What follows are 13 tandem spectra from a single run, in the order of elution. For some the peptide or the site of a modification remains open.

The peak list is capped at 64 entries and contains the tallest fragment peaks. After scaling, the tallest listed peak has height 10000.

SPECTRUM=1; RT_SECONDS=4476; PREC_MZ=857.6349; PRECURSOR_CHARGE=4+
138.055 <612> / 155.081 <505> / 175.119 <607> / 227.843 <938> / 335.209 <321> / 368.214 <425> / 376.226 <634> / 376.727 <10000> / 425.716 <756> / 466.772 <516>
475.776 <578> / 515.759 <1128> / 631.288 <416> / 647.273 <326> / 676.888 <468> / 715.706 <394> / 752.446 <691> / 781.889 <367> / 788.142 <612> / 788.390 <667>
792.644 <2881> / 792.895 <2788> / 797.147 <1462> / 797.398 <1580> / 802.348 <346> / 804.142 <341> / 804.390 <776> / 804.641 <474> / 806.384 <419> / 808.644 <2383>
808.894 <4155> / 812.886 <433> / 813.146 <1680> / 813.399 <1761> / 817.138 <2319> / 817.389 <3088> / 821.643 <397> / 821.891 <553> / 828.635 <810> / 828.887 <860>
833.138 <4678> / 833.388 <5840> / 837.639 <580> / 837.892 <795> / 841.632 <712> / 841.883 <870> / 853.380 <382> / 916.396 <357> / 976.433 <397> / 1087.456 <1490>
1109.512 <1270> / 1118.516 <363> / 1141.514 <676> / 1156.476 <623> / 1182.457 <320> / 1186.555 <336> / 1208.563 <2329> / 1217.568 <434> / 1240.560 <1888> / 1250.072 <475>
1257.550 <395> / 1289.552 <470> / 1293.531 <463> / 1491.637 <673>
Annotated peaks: 175.119 y1, 631.288 y9, 802.348 y12, 916.396 y14, 1087.456 y17, 1289.552 y30 2+, 335.209 b3 2+, 425.716 b4 2+, 813.399 b11 2+, 1156.476 y18-H3PO4, 1293.531 y19-H3PO4, 647.273 y19-H3PO4 2+, 1491.637 y21-H3PO4, 1141.514 y28-H3PO4 2+, 1240.560 y30-H3PO4 2+, 1257.550 y30-CH4SO 2+, 752.446 b4-H3PO4, 833.388 b4-NH3, 376.727 b4-H3PO4 2+, 475.776 b6-H3PO4 2+, 515.759 b6-H2O 2+, 804.390 b11-H2O 2+, 833.138 precursor-H3PO4 4+, 841.632 precursor-CH4SO 4+, 853.380 precursor-NH3 4+, 155.081 internal PG, 841.883 precursor-CH4SO 4+ iso1
Leading candidate: (+304.21)-RAHT(+79.97)PTPGIYM(+15.99)GRPTHS(+79.97)GGGGGGGGGGGGGGGGR
Estimated confidence: 0.85
Close rivals: something unlisted, 0.15

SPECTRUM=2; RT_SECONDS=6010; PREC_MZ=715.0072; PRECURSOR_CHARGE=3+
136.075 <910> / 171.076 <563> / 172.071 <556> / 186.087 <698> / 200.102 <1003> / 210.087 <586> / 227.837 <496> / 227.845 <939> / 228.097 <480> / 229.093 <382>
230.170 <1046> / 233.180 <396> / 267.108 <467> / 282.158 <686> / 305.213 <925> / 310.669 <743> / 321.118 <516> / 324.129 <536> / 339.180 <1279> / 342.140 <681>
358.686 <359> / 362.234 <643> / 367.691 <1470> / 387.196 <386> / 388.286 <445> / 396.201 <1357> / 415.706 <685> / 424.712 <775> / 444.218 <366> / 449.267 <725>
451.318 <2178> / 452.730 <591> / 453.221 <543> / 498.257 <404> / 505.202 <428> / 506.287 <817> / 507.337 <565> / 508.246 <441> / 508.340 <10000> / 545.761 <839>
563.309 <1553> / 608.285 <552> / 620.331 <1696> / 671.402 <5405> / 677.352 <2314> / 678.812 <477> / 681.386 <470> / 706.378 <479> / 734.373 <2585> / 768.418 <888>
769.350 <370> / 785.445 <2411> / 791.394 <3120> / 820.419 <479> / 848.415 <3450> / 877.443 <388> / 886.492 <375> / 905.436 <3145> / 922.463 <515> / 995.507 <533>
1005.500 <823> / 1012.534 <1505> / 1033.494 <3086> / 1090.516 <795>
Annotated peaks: 451.318 y1, 508.340 y2, 671.402 y3, 785.445 y4, 886.492 y5, 362.234 b1, 449.267 b2, 506.287 b3, 563.309 b4, 620.331 b5, 677.352 b6, 734.373 b7, 791.394 b8, 848.415 b9, 905.436 b10, 1033.494 b11, 1090.516 b12, 768.418 y4-NH3, 1012.534 y7-H3PO4, 706.378 a7, 820.419 a9, 877.443 a10, 1005.500 a11, 172.071 internal GGG, 186.087 internal GQ, 229.093 internal GGGG, 136.075 imm. Y, 305.213 whole tag
Leading candidate: (+304.21)-GSGGGGGGGGQGS(+79.97)TNYGK(+304.21)
Estimated confidence: 0.95

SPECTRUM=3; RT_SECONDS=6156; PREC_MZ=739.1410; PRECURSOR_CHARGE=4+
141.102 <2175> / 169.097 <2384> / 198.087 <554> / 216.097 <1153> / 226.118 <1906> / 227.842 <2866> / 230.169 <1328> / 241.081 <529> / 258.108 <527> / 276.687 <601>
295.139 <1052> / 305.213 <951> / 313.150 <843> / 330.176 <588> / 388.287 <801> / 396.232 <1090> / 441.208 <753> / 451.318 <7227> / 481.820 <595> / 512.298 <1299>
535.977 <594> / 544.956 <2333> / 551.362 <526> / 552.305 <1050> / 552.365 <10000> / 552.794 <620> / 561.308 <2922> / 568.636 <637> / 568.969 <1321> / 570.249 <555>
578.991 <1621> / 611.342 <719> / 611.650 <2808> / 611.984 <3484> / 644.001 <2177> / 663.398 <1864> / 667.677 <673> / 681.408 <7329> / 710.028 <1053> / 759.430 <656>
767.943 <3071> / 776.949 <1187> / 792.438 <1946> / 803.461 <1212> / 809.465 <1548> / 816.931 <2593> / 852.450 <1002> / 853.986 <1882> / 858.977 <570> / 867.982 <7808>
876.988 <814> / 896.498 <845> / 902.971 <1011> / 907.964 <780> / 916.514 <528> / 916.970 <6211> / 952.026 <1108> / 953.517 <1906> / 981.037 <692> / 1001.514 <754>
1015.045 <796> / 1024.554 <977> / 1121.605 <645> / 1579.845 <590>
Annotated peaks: 451.318 y1, 552.365 y2, 276.687 y2 2+, 681.408 y3, 809.465 y4, 896.498 y5, 953.517 y6, 1024.554 y7, 1121.605 y8, 561.308 y8 2+, 816.931 b8 2+, 544.956 b8 3+, 852.450 b9 2+, 568.636 b9 3+, 916.970 b10 2+, 611.650 b10 3+, 644.001 b11 3+, 667.677 b12 3+, 663.398 y3-H2O, 792.438 y4-NH3, 396.232 y4-H2O 2+, 552.305 y8-H2O 2+, 552.794 y8-NH3 2+, 481.820 b3-H3PO4 2+, 767.943 b8-H3PO4 2+, 803.461 b9-H3PO4 2+, 867.982 b10-H3PO4 2+, 907.964 b10-H2O 2+, 916.514 b11-H3PO4 2+, 952.026 b12-H3PO4 2+, 141.102 internal PA-CO, 169.097 internal PA, 198.087 internal SQ-H2O, 216.097 internal SQ, 226.118 internal PAG, 258.108 internal QE, 313.150 internal PAGS, 441.208 internal PAGSQ, 570.249 internal PAGSQE, 305.213 whole tag, 611.984 b10 3+ iso1
Leading candidate: (+304.21)-K(+304.21)RS(+79.97)ELSQDAEPAGSQETK(+304.21)
Estimated confidence: 0.65
Close rivals: (+304.21)-K(+304.21)RSELS(+79.97)QDAEPAGSQETK(+304.21), 0.35
The peaks do not settle the modification site.

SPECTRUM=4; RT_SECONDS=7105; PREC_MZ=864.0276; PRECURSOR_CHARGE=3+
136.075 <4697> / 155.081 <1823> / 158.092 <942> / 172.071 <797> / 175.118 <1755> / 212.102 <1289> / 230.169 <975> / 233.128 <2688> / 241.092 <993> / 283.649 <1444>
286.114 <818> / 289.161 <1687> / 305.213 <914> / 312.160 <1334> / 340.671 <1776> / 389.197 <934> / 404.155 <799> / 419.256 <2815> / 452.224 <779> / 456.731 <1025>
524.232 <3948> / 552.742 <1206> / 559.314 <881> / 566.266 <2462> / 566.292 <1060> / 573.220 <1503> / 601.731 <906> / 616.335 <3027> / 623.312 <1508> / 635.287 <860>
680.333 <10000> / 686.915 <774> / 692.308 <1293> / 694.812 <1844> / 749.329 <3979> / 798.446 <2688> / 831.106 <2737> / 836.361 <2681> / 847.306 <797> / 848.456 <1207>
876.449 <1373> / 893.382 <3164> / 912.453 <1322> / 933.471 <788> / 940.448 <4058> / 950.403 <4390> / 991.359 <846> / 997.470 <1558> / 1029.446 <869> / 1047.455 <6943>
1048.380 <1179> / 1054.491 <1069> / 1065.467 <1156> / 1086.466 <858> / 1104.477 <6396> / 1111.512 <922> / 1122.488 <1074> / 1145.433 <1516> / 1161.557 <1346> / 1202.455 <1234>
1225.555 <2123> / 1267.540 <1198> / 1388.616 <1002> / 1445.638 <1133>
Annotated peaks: 175.118 y1, 289.161 y3, 452.224 y4, 566.266 y6, 847.306 y9, 991.359 y11, 1048.380 y12, 1145.433 y13, 573.220 y13 2+, 1202.455 y14, 601.731 y14 2+, 419.256 b1, 566.292 b2, 623.312 b3, 680.333 b4, 940.448 b6, 997.470 b7, 1054.491 b8, 1111.512 b9, 1225.555 b10, 1388.616 b11, 1445.638 b12, 158.092 y1-NH3, 635.287 y7-H3PO4, 692.308 y8-H3PO4, 749.329 y9-H3PO4, 836.361 y10-H3PO4, 893.382 y11-H3PO4, 950.403 y12-H3PO4, 1047.455 y13-H3PO4, 524.232 y13-H3PO4 2+, 1104.477 y14-H3PO4, 552.742 y14-H3PO4 2+, 1267.540 y15-H3PO4, 559.314 b3-CH4SO, 616.335 b4-CH4SO, 876.449 b6-CH4SO, 933.471 b7-CH4SO, 1161.557 b10-CH4SO, 912.453 a6, 155.081 internal GP, 172.071 internal GN, 212.102 internal GGP, 286.114 internal GGGN, 136.075 imm. Y, 305.213 whole tag
Leading candidate: (+304.21)-NM(+15.99)GGPYGGGNYGPGGSGGS(+79.97)GGYGGR
Estimated confidence: 0.99

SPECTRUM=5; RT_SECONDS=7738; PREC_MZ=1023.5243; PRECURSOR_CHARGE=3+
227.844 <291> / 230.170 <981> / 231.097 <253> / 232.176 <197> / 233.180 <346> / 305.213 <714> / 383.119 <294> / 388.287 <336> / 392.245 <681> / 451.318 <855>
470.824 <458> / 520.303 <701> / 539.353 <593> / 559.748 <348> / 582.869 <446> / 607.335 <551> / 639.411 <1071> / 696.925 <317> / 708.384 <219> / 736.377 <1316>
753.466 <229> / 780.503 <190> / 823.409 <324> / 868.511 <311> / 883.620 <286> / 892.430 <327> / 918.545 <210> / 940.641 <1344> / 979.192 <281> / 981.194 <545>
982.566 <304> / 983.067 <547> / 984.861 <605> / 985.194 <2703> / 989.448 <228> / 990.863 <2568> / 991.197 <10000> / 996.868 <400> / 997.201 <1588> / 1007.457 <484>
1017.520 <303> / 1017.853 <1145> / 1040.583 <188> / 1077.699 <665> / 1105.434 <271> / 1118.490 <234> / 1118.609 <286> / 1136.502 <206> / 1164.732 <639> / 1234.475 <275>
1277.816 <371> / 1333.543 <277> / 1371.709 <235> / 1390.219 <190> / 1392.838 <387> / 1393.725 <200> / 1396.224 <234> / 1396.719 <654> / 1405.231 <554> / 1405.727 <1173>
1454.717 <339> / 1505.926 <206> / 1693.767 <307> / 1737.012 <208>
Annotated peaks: 451.318 y1, 883.620 y2, 940.641 y3, 470.824 y3 2+, 1077.699 y4, 539.353 y4 2+, 1164.732 y5, 582.869 y5 2+, 1277.816 y6, 639.411 y6 2+, 1392.838 y7, 696.925 y7 2+, 1505.926 y8, 753.466 y8 2+, 868.511 y10 2+, 982.566 y12 2+, 392.245 b1, 520.303 b2, 607.335 b3, 736.377 b4, 823.409 b5, 1105.434 b7, 1234.475 b8, 1333.543 b9, 892.430 b6-H3PO4, 1007.457 b7-H3PO4, 1136.502 b8-H3PO4, 1693.767 b13-H3PO4, 708.384 a4, 990.863 precursor-H3PO4 3+, 1017.520 precursor-H2O 3+, 1017.853 precursor-NH3 3+, 231.097 internal TE, 305.213 whole tag, 983.067 y12 2+ iso1
Leading candidate: (+304.21)-SQSESS(+79.97)DEVTELDLSHGK(+304.21)K(+304.21)
Estimated confidence: 0.95
Close rivals: (+304.21)-SQSES(+79.97)SDEVTELDLSHGK(+304.21)K(+304.21), 0.05
The peaks do not settle the modification site.

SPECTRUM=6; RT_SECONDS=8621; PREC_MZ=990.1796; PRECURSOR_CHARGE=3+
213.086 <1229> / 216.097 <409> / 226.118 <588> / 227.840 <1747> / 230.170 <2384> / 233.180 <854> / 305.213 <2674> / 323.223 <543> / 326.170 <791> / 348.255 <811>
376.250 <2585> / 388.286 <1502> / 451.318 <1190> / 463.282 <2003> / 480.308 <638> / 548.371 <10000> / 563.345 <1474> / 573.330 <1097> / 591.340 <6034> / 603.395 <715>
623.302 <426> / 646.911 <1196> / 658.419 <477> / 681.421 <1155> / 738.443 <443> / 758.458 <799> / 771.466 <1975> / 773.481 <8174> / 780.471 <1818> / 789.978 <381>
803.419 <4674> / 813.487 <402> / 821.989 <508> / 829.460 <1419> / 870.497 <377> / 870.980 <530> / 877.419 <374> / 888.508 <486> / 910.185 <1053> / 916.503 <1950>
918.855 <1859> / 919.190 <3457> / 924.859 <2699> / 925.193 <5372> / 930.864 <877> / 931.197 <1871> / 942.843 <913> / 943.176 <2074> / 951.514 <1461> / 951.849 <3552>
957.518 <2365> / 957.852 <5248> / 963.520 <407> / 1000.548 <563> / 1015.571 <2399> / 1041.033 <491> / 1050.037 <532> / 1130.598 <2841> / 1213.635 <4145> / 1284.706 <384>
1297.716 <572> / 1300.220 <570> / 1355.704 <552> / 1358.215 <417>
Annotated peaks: 451.318 y1, 548.371 y2, 773.481 y4, 603.395 y5 2+, 646.911 y6 2+, 829.460 y9 2+, 376.250 b1, 463.282 b2, 591.340 b3, 803.419 b5, 916.503 b6, 1015.571 b7, 1130.598 b8, 658.419 y3-H2O, 681.421 y7-H3PO4 2+, 780.471 y9-H3PO4 2+, 870.980 y10-H3PO4 2+, 573.330 b3-H2O, 1213.635 b9-H3PO4, 348.255 a1, 563.345 a3, 888.508 a6, 957.518 precursor-H3PO4 3+, 213.086 internal PD, 216.097 internal SQ, 226.118 internal QP, 326.170 internal PDL, 305.213 whole tag, 957.852 precursor-H3PO4 3+ iso1
Leading candidate: (+304.21)-ASQPDLVDT(+79.97)PTS(+79.97)SK(+304.21)PQPK(+304.21)
Estimated confidence: 0.80
Close rivals: (+304.21)-ASQPDLVDT(+79.97)PTSS(+79.97)K(+304.21)PQPK(+304.21), 0.15; (+304.21)-ASQPDLVDT(+79.97)PT(+79.97)SSK(+304.21)PQPK(+304.21), 0.05
The peaks do not settle the modification site.

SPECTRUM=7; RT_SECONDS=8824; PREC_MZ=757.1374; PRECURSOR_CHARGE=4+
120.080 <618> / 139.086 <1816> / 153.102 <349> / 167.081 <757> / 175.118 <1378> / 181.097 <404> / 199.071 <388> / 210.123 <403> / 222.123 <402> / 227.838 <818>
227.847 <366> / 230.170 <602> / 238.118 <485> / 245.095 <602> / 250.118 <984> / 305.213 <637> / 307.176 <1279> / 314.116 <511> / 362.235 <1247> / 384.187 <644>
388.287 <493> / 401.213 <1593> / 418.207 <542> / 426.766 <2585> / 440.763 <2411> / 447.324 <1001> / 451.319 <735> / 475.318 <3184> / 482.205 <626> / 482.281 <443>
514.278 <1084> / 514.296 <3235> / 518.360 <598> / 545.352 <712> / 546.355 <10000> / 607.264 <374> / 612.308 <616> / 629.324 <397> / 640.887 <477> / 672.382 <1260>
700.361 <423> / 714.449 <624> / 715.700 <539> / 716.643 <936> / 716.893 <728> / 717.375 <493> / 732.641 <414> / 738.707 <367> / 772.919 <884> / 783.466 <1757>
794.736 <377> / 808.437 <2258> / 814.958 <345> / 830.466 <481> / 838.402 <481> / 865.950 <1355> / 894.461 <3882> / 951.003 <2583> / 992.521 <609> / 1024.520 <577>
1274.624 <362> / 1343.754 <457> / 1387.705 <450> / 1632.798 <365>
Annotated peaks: 175.118 y1, 612.308 y6, 838.402 y8, 607.264 y11 2+, 640.887 b6 2+, 814.958 b9 2+, 732.641 precursor-H3PO4 4+, 120.080 imm. F, 305.213 whole tag
Leading candidate: (+304.21)-K(+304.21)TLEAEFNSPSPPT(+79.97)PEPGEGPR
Estimated confidence: 0.35
Close rivals: something unlisted, 0.65

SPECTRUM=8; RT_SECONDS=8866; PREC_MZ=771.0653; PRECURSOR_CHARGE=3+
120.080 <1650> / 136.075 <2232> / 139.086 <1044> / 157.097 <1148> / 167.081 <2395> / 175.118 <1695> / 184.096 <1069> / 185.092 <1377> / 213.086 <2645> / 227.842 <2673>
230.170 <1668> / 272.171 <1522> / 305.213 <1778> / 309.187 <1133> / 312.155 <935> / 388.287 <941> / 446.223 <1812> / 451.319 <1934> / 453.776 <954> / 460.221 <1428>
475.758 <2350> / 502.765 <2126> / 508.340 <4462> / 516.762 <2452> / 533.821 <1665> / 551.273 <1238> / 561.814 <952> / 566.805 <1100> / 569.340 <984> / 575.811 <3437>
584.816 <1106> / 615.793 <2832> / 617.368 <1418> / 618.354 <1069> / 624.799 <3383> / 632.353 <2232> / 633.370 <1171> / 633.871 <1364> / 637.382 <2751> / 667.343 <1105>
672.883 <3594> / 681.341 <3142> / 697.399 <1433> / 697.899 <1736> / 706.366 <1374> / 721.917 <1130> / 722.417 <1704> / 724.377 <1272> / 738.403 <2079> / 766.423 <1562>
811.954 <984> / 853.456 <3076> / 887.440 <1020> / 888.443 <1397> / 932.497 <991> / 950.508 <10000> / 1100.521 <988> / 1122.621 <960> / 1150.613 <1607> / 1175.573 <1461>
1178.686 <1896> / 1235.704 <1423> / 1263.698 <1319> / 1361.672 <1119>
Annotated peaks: 451.319 y1, 508.340 y2, 637.382 y3, 766.423 y4, 853.456 y5, 950.508 y6, 475.758 y6 2+, 460.221 b5 2+, 516.762 b6 2+, 624.799 b8 2+, 1361.672 b9, 681.341 b9 2+, 932.497 y6-H2O, 617.368 b3-H3PO4, 309.187 b3-H3PO4 2+, 551.273 b7-H2O 2+, 1150.613 b8-H3PO4, 575.811 b8-H3PO4 2+, 615.793 b8-H2O 2+, 1263.698 b9-H3PO4, 632.353 b9-H3PO4 2+, 738.403 precursor-H3PO4 3+, 157.097 internal PS-CO, 167.081 internal PS-H2O, 185.092 internal PS, 120.080 imm. F, 305.213 whole tag
Leading candidate: (+304.21)-RSS(+79.97)GFISELPSEEGK(+304.21)
Estimated confidence: 0.65
Close rivals: (+304.21)-RS(+79.97)SGFISELPSEEGK(+304.21), 0.35
The peaks do not settle the modification site.

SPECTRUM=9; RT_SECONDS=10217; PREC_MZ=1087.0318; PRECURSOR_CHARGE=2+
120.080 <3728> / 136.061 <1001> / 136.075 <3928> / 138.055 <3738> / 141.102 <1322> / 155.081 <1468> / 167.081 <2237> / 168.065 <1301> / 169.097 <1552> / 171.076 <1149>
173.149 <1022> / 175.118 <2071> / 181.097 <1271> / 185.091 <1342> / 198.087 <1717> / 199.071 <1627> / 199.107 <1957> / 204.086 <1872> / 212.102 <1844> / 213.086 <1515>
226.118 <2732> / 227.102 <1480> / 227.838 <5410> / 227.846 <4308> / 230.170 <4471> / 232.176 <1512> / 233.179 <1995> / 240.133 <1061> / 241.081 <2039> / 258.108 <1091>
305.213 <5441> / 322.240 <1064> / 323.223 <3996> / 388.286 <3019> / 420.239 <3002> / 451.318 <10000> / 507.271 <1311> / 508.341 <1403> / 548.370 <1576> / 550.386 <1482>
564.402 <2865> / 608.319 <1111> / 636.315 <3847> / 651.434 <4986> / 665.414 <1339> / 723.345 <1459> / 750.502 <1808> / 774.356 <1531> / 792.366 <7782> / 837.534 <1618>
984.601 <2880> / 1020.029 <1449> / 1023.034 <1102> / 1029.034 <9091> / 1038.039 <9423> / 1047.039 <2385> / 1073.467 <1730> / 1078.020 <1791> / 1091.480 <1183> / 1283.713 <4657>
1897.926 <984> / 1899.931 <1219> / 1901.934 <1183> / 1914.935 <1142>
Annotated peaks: 451.318 y1, 564.402 y2, 651.434 y3, 750.502 y4, 837.534 y5, 984.601 y6, 1283.713 y9, 420.239 b1, 507.271 b2, 636.315 b3, 723.345 b4, 792.366 b5-H3PO4, 1091.480 b8-H3PO4, 608.319 a3, 1038.039 precursor-H3PO4 2+, 1078.020 precursor-H2O 2+, 120.080 imm. F, 305.213 whole tag
Leading candidate: (+304.21)-DSESS(+79.97)PSDFSVSLK(+304.21)
Estimated confidence: 0.98

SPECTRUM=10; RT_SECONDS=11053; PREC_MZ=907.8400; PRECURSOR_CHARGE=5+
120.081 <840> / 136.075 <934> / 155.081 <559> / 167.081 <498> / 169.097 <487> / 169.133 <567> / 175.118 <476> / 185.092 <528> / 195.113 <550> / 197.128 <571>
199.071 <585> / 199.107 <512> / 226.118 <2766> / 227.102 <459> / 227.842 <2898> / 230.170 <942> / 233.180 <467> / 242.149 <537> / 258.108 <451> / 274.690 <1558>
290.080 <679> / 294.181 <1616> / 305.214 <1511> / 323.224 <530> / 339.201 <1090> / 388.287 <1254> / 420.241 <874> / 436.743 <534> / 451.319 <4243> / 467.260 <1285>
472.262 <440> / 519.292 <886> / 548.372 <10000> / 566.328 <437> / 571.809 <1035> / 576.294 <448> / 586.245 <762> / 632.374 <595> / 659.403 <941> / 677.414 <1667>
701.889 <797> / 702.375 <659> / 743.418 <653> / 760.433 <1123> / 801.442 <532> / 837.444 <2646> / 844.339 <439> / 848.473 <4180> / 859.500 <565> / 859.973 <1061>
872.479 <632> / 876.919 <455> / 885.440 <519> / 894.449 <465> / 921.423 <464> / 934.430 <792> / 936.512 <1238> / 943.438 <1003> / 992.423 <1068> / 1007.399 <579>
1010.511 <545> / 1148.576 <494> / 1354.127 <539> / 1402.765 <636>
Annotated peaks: 451.319 y1, 548.372 y2, 274.690 y2 2+, 677.414 y3, 837.444 y4, 936.512 y5, 1402.765 y9, 701.889 y9 2+, 848.473 y12 2+, 420.241 b1, 992.423 b11 2+, 659.403 y3-H2O, 576.294 b3-H3PO4, 844.339 b5-H3PO4, 1007.399 b6-H3PO4, 943.438 b11-H3PO4 2+, 167.081 internal PS-H2O, 169.133 internal PV-CO, 185.092 internal PS, 195.113 internal PP, 197.128 internal PV, 199.107 internal TP, 226.118 internal PQ, 227.102 internal EP, 242.149 internal QL, 258.108 internal QE, 290.080 internal C(+57.02)E, 294.181 internal PPV, 339.201 internal PQL, 467.260 internal PQLQ, 519.292 internal PPVPQ, 566.328 internal PQLQV, 586.245 internal PSSGQE, 632.374 internal PPVPQL, 136.075 imm. Y, 305.214 whole tag
Leading candidate: (+304.21)-DSS(+79.97)TS(+79.97)YTETK(+304.21)DPSSGQEVATPPVPQLQVC(+57.02)EPK(+304.21)
Estimated confidence: 0.25
Close rivals: (+304.21)-DS(+79.97)STS(+79.97)YTETK(+304.21)DPSSGQEVATPPVPQLQVC(+57.02)EPK(+304.21), 0.20; (+304.21)-DSS(+79.97)T(+79.97)SYTETK(+304.21)DPSSGQEVATPPVPQLQVC(+57.02)EPK(+304.21), 0.10; (+304.21)-DS(+79.97)ST(+79.97)SYTETK(+304.21)DPSSGQEVATPPVPQLQVC(+57.02)EPK(+304.21), 0.10; something unlisted, 0.35
The peaks do not settle the modification site.

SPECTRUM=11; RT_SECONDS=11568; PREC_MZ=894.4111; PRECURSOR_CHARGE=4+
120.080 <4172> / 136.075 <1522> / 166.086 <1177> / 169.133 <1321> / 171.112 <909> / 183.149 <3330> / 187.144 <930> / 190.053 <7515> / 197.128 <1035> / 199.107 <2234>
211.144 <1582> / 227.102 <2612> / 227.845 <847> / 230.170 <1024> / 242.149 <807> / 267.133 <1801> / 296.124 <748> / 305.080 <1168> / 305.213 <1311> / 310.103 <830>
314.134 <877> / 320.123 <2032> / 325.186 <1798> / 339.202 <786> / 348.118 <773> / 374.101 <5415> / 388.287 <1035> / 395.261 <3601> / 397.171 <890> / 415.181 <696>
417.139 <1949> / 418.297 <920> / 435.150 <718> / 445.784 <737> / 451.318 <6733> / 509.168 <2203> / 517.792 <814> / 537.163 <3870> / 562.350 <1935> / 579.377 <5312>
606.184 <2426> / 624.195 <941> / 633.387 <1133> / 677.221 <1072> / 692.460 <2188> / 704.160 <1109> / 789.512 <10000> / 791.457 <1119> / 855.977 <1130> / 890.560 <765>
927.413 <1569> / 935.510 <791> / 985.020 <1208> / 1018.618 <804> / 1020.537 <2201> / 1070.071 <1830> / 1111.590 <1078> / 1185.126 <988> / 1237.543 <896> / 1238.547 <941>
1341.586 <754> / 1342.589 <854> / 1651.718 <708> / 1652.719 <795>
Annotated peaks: 451.318 y1, 579.377 y2, 692.460 y3, 789.512 y4, 395.261 y4 2+, 890.560 y5, 445.784 y5 2+, 1018.618 y7, 190.053 b1, 305.080 b2, 562.350 y2-NH3, 374.101 b3-H3PO4, 537.163 b4-H3PO4, 624.195 b5-H3PO4, 704.160 b5-H2O, 171.112 internal IG, 183.149 internal PL-CO, 199.107 internal TP, 211.144 internal PL, 227.102 internal PE, 242.149 internal LQ, 296.124 internal PES-H2O, 314.134 internal PES, 339.202 internal PLQ, 415.181 internal PEST, 120.080 imm. F, 136.075 imm. Y, 305.213 whole tag
Leading candidate: (+42.01)-M(+15.99)DS(+79.97)YSAPESTPSASSRPEDYFIGATPLQK(+304.21)
Estimated confidence: 0.75
Close rivals: something unlisted, 0.25

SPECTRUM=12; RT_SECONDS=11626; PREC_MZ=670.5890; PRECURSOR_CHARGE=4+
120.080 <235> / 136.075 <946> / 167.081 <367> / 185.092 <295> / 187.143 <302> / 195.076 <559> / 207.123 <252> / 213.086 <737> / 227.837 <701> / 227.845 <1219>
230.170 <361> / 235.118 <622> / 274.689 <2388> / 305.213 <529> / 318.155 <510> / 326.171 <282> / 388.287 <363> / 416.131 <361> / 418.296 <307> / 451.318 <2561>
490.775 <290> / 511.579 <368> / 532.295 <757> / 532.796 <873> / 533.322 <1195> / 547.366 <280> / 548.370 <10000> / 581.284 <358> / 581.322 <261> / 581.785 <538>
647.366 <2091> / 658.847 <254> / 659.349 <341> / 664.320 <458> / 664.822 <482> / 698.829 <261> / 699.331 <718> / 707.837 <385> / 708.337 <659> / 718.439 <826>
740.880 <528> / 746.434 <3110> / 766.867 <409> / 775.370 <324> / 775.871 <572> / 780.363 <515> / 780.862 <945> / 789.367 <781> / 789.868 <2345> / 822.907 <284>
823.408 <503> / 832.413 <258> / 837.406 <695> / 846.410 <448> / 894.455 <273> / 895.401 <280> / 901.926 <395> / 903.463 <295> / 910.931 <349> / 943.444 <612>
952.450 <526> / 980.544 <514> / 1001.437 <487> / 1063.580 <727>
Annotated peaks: 451.318 y1, 548.370 y2, 274.689 y2 2+, 418.296 b1, 533.322 b2, 647.366 b3, 746.434 b4, 980.544 b6, 490.775 b6 2+, 581.284 b7 2+, 1063.580 b7-H3PO4, 532.295 b7-H3PO4 2+, 664.320 b9-H3PO4 2+, 707.837 b10-H3PO4 2+, 789.367 b11-H3PO4 2+, 1001.437 b14-NH3 2+, 718.439 a4, 207.123 internal PH-CO, 235.118 internal PH, 416.131 internal PHT(+79.97), 136.075 imm. Y, 305.213 whole tag, 532.796 b7-H3PO4 2+ iso1, 664.822 b9-H3PO4 2+ iso1, 708.337 b10-H3PO4 2+ iso1
Leading candidate: (+304.21)-LDNVPHT(+79.97)PS(+79.97)SYIETLPK(+304.21)
Estimated confidence: 0.85
Close rivals: (+304.21)-LDNVPHT(+79.97)PSS(+79.97)YIETLPK(+304.21), 0.15
The peaks do not settle the modification site.

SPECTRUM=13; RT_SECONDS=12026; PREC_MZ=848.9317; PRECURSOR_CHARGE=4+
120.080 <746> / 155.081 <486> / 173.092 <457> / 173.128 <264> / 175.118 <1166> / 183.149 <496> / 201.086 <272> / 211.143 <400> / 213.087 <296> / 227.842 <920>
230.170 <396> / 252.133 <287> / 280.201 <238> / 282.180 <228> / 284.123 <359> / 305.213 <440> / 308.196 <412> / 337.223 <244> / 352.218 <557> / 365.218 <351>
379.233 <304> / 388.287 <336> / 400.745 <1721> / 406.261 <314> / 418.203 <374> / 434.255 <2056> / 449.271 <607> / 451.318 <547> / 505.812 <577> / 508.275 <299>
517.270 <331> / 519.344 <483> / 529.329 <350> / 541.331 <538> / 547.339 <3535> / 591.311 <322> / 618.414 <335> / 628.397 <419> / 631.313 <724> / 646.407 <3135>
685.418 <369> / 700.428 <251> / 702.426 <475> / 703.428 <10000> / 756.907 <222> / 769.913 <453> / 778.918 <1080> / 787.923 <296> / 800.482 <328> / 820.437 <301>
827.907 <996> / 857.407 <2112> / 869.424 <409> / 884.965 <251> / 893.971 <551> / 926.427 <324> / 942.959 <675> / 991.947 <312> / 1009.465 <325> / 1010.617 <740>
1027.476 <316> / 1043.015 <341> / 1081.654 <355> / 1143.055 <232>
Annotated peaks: 175.118 y1, 418.203 y3, 517.270 y4, 631.313 y5, 857.407 y7, 827.907 y11 2+, 991.947 y13 2+, 434.255 b1, 547.339 b2, 646.407 b3, 703.428 b4, 800.482 b5, 1010.617 b7, 1081.654 b8, 926.427 y8-H3PO4, 1027.476 y9-H3PO4, 778.918 y11-H3PO4 2+, 869.424 y12-H3PO4 2+, 942.959 y13-H3PO4 2+, 1043.015 y15-H3PO4 2+, 1143.055 y17-H3PO4 2+, 529.329 b2-H2O, 628.397 b3-H2O, 685.418 b4-H2O, 406.261 a1, 519.344 a2, 618.414 a3, 155.081 internal GP, 173.092 internal AE-CO, 183.149 internal PL-CO, 201.086 internal AE, 211.143 internal PL, 252.133 internal GPP, 282.180 internal PLA, 308.196 internal PPL, 365.218 internal GPPL, 379.233 internal PPLA, 508.275 internal PPLAE, 120.080 imm. F, 305.213 whole tag
Leading candidate: (+304.21)-ELVGPPLAETVFT(+79.97)PK(+304.21)TS(+79.97)PENVQDR
Estimated confidence: 0.95

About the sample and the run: organism=Homo sapiens. Proteolysis: trypsin. Spectra were acquired by HCD fragmentation.